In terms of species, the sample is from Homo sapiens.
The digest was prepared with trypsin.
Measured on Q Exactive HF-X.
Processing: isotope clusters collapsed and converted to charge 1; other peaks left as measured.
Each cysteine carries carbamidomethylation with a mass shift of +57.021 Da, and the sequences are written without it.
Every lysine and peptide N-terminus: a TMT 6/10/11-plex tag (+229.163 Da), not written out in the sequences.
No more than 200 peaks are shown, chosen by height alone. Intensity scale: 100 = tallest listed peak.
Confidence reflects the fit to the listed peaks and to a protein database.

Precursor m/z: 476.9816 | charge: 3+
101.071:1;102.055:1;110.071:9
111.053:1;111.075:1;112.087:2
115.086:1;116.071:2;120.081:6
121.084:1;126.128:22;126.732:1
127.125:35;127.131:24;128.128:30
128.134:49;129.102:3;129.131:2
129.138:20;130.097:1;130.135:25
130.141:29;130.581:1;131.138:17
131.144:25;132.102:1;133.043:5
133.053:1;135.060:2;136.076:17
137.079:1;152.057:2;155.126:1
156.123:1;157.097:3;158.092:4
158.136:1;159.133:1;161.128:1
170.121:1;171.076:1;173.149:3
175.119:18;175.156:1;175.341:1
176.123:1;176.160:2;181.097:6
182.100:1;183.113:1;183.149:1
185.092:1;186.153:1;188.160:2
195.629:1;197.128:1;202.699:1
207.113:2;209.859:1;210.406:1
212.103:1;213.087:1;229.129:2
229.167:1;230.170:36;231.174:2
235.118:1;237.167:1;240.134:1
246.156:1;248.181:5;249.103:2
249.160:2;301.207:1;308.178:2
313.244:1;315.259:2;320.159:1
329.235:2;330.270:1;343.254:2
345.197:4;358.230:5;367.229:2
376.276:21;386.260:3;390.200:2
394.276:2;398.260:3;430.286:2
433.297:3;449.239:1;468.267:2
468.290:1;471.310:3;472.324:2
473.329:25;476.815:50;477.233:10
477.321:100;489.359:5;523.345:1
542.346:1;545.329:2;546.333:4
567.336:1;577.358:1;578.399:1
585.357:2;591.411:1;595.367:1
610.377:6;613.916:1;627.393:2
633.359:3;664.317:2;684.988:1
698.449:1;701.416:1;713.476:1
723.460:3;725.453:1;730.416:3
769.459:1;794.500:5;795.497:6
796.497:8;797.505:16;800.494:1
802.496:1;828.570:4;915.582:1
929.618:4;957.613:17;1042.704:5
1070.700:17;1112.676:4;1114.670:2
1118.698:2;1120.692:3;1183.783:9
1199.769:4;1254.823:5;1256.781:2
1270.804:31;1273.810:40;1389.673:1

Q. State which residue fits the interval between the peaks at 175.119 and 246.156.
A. The gap is 71.037, which matches alanine (A), residue mass 71.037.

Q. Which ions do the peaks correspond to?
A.
y1: 175.119
y2: 246.156
y4: 472.324
b1: 358.230
b2: 471.310
b3: 828.570
b4: 957.613
b5: 1070.700
b6: 1183.783
b7: 1254.823
y1-NH3: 158.092
y2-NH3: 229.129
a4: 929.618
a5: 1042.704
Q immonium: 101.071
E immonium: 102.055
R-NH3 immonium: 112.087
whole tag: 230.170
reporter ion: 126.128
reporter ion: 127.125
reporter ion: 127.131
reporter ion: 128.128
reporter ion: 128.134
reporter ion: 129.131
reporter ion: 129.138
reporter ion: 130.135
reporter ion: 130.141
reporter ion: 131.138
reporter ion: 131.144
y1 13C: 176.123
whole tag 13C: 231.174

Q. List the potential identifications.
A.
1. QLKEILAR (confidence 0.99)

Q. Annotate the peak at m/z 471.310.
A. The ion at m/z 471.310 is b2, corresponding to the first 2 residues (QL), charge 1+.

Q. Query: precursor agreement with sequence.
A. Taking 476.9816 as the calculated m/z, the error equals 0.0 ppm.

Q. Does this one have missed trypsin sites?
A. Missed cleavages: 1; C-terminal to K3.